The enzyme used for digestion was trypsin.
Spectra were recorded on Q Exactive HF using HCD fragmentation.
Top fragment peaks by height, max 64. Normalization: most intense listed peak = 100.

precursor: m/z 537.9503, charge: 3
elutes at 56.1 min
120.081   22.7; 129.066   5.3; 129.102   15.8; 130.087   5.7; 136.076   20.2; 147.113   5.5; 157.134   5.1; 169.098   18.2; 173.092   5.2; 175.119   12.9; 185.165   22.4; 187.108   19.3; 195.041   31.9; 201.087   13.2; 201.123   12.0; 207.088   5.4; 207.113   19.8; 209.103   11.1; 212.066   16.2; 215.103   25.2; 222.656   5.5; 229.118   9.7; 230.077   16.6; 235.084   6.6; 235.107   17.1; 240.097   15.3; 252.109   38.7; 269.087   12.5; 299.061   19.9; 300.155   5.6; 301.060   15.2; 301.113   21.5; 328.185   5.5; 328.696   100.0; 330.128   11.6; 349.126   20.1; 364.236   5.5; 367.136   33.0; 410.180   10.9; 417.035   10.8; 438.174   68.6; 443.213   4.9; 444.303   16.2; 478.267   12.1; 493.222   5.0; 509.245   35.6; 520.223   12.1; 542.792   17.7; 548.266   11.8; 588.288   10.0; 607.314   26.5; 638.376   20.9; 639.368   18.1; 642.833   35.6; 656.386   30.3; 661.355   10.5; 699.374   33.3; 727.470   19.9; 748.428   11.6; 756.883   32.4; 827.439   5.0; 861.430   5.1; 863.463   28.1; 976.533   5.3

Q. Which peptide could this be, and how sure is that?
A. {"VDLAEELADPDRIR": "99%"}

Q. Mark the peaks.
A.
y1: 175.119
a2: 187.108
b2: 215.103
y3^2: 222.656
internal DLA: 300.155
b3: 328.185
y5^2: 328.696
internal AEE: 330.128
internal LAEE: 443.213
y3: 444.303
y8^2: 478.267
y9^2: 542.792
y10^2: 607.314
y5-H2O: 638.376
y11^2: 642.833
y5: 656.386
y12^2: 699.374
y13^2: 756.883

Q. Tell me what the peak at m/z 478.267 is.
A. The identity of the m/z 478.267 peak is y8^2: the last 8 residues (LADPDRIR), charge 2+.

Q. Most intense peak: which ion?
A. The peak at m/z 328.696 belongs to y5^2, i.e. the last 5 residues (PDRIR), charge 2+.